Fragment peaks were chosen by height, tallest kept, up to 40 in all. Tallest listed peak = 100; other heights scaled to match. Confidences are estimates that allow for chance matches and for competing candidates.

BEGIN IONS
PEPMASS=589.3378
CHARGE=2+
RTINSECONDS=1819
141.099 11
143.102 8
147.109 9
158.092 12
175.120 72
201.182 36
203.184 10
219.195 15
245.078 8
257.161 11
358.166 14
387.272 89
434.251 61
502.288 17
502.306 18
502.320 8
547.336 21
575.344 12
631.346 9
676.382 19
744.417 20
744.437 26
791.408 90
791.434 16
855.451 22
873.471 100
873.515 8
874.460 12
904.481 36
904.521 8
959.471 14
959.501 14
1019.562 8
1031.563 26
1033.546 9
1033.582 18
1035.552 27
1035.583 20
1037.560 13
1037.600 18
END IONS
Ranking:
1. [iTRAQ8plex]-ELEDLVR	0.99
Elemental formula: C44[13C]7H88N13[15N]O17
Calculated mass: 1176.6657 Da
Matched intensity: 48%
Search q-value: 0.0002
From protein: NAD-dependent protein deacetylase sirtuin-2 (SIRT2, A0ABI8A887)
Observed mass: 1176.661 Da
Stretches of unproven order: none
Assigned peaks: 158.09 y1-NH3, 175.12 y1, 245.08 internal ED, 257.16 y2-NH3, 387.27 y3, 434.25 b1, 502.31 y4, 547.34 b2, 631.35 y5, 676.38 b3, 744.42 y6, 791.41 b4, 904.48 b5

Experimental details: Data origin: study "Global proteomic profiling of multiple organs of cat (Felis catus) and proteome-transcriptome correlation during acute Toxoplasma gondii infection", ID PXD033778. Sample species: Felis catus. The sample: time: 7 days post-infection. The peptides result from digestion with trypsin. Instrument | TripleTOF 5600.